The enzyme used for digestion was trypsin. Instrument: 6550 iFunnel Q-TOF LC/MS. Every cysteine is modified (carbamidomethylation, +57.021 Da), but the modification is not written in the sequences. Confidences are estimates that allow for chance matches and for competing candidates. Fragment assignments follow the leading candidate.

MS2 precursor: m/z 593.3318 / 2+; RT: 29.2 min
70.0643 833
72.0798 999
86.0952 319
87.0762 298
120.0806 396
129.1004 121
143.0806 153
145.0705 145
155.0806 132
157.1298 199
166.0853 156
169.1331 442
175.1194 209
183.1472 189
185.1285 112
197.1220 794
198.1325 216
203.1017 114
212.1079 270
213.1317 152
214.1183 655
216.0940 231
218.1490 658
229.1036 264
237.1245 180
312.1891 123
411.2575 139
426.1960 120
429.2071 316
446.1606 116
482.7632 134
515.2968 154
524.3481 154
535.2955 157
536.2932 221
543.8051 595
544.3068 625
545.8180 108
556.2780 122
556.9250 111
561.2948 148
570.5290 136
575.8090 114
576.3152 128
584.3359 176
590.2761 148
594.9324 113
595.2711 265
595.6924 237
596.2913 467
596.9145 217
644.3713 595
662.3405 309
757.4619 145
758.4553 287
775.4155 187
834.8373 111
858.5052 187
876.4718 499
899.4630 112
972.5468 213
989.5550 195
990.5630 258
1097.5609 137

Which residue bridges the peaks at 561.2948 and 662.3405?
The distance between the peaks is 101.0457, which fits the residue mass of threonine (T), 101.0477.

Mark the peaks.
imm. P = 70.0643, imm. V = 72.0798, imm. L/I = 86.0952, a2 = 169.1331, y2 = 218.1490, b4 = 411.2575, b5 = 524.3481, y10-NH3²⁺ = 535.2955, y10²⁺ = 543.8051, y10²⁺+i = 544.3068, y5 = 561.2948, p-H2O²⁺ = 584.3359, y6 = 662.3405, y7 = 775.4155, y8 = 876.4718, y9 = 989.5550

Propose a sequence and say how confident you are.
VPLTLTVEDAK
Estimated confidence: highly likely
Likely interfering peptide: VNNTLGADILR, charge 2, m/z 593.33; its peaks: y1 = 175.1194, b2 = 214.1183, y6 = 644.3713, y7 = 757.4619, y8 = 858.5052, y9 = 972.5468